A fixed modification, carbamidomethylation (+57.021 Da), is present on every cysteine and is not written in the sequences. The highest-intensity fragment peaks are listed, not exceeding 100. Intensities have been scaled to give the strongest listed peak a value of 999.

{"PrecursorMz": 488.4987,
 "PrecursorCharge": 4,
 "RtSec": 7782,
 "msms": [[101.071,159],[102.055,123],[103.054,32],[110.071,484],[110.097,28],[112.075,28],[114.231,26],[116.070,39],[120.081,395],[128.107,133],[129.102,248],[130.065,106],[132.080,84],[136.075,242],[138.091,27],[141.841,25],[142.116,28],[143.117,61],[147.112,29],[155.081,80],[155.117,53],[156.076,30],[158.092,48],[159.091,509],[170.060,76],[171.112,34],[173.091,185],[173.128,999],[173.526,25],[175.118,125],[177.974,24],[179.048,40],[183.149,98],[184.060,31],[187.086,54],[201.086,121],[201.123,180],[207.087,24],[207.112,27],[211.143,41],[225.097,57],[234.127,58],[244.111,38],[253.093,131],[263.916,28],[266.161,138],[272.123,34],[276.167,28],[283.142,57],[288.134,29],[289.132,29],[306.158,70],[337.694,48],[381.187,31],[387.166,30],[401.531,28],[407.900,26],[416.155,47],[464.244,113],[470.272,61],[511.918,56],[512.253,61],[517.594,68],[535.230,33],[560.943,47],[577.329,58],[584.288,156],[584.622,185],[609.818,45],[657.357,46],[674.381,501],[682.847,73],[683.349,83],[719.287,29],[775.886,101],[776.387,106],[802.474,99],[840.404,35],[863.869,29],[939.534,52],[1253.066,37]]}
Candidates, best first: {"TVAEWFYDHKPLSTTR": "near certain"}
Modified residues: none; Molecular formula: C90H131N23O26; Monoisotopic mass: 1949.9636 Da; Precursor mass error: +1.1 ppm; Intensity explained: 73%; Backbone bonds with an ion: 11 of 15; Measured neutral mass: 1949.966 Da
Fragment annotation:
ion	m/z
a2	173.128
imm W	159.091
y6	674.381
imm H	110.071
imm F	120.081
imm Y	136.075
int(AE-CO)	173.091
y14^3+ iso1	584.622
b2	201.123
y14^3+	584.288
int(HK)	266.161
int(DH)	253.093
y1	175.118
imm E	102.055
int(AE)	201.086
y4	464.244
y12^2+ iso1	776.387
y12^2+	775.886
y7	802.474
int(PL-CO)	183.149
y11^2+ iso1	683.349
y11^2+	682.847
y12^3+	517.594
y8^2+	470.272
int(VA-CO)	143.117
y5	577.329
int(DH-CO)	225.097
y8	939.534
y6^2+	337.694
y1-NH3	158.092
int(YDH)	416.155
y6-NH3	657.357
int(PL)	211.143
y13^2+	840.404
int(VA)	171.112
int(DHK)	381.187
int(AEW)	387.166
y2	276.167

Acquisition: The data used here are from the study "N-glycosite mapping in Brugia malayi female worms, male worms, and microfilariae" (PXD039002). The origin of the sample is Brugia malayi. Conditions of this sample: material: microfilariae; time: microfilariae; treatment: PNGase F deglycosylation in 18O water; extract: total tryptic peptides (no enrichment). enzyme=trypsin. How were the spectra acquired? On Q Exactive, using HCD.